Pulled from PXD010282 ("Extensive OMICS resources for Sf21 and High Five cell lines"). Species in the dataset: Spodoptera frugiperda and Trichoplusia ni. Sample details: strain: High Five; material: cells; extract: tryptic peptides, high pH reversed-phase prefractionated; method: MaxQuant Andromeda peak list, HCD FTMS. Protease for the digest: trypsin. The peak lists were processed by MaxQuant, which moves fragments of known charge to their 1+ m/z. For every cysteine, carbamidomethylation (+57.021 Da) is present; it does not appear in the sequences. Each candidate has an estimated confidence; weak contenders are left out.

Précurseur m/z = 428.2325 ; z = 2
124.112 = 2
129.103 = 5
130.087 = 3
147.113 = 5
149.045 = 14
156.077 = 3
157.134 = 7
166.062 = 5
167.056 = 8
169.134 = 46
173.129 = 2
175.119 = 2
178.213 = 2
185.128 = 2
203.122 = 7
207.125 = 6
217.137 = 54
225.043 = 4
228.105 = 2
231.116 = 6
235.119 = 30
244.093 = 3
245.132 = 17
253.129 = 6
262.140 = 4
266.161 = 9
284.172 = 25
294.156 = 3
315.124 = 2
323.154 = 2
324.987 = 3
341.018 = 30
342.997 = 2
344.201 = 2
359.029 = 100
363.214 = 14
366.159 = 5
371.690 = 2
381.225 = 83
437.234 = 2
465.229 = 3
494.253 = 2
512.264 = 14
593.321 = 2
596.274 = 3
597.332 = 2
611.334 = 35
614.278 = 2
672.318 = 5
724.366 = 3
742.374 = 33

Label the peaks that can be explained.
147.113 (y1+), 284.172 (y2+), 381.225 (y3+), 512.264 (y4+), 611.334 (y5+), 742.374 (y6+), 371.690 (y6++), 245.132 (b2+), 344.201 (b3+), 129.103 (y1-H2O+), 130.087 (y1-NH3+), 266.161 (y2-H2O+), 363.214 (y3-H2O+), 494.253 (y4-H2O+), 217.137 (a2+), 203.122 (internal MV-CO), 207.125 (internal PH-CO), 231.116 (internal MV), 235.119 (internal PH), 366.159 (internal MPH), 465.229 (internal VMPH)

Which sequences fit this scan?
IMVMPHK
Probability correct: 99%